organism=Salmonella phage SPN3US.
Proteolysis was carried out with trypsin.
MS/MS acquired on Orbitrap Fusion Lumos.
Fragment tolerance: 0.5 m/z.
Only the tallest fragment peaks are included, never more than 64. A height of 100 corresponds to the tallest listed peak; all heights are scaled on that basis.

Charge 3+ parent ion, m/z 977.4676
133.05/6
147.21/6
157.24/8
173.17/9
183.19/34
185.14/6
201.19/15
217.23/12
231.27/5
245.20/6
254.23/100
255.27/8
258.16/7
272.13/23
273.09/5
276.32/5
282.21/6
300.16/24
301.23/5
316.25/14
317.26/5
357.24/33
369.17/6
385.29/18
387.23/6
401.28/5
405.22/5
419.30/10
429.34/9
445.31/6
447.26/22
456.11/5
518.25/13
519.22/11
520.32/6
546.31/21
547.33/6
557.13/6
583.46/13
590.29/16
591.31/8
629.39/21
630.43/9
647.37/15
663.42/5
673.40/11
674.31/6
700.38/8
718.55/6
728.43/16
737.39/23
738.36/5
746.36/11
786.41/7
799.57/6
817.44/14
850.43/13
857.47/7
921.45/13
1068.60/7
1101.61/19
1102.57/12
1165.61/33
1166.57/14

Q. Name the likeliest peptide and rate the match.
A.
1) VTAIPSDFVTVASTESC(cam)PFAIM(ox)ANEEK	very high

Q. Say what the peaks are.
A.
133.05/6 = ?
147.21/6 = y1
157.24/8 = ?
173.17/9 = a2
183.19/34 = b2-H2O
185.14/6 = ?
201.19/15 = b2
217.23/12 = ?
231.27/5 = ?
245.20/6 = ?
254.23/100 = b3-H2O
255.27/8 = ?
258.16/7 = y2-H2O
272.13/23 = b3
273.09/5 = ?
276.32/5 = y2
282.21/6 = ?
300.16/24 = ?
301.23/5 = ?
316.25/14 = ?
317.26/5 = ?
357.24/33 = a4
369.17/6 = y6++
385.29/18 = b4
387.23/6 = y3-H2O
401.28/5 = ?
405.22/5 = y3
419.30/10 = ?
429.34/9 = ?
445.31/6 = ?
447.26/22 = ?
456.11/5 = ?
518.25/13 = ?
519.22/11 = ?
520.32/6 = ?
546.31/21 = ?
547.33/6 = ?
557.13/6 = ?
583.46/13 = y10++
590.29/16 = y5
591.31/8 = y5 isotope
629.39/21 = ?
630.43/9 = ?
647.37/15 = ?
663.42/5 = y11++
673.40/11 = ?
674.31/6 = ?
700.38/8 = ?
718.55/6 = ?
728.43/16 = ?
737.39/23 = y6
738.36/5 = y6 isotope
746.36/11 = ?
786.41/7 = ?
799.57/6 = ?
817.44/14 = ?
850.43/13 = y7
857.47/7 = ?
921.45/13 = y8
1068.60/7 = y9
1101.61/19 = ?
1102.57/12 = ?
1165.61/33 = y10
1166.57/14 = y10 isotope